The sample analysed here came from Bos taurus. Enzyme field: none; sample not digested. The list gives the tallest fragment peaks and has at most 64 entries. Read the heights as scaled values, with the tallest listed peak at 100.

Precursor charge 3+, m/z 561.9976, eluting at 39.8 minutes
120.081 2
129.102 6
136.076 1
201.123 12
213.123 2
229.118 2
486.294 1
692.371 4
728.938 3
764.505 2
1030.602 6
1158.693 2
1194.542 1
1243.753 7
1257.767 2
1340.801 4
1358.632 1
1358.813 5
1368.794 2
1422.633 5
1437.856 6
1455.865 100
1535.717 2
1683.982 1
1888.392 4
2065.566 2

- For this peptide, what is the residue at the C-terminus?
  It is proline (P).

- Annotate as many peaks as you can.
  y2 213.123, y6 692.371, y9 1030.602, y10 1158.693, y11 1257.767, y12 1358.813, y13 1455.865, b2 229.118, y12-H2O 1340.801, y13-H2O 1437.856, a2 201.123, parent 1683.982

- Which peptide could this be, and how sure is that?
  DIPTVKPLKPRPEPP
Conf.: very strong, 99%
Not ruled out: n/a

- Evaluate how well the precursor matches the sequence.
  The mass error is -0.6 ppm, as the calculated m/z is 561.9979.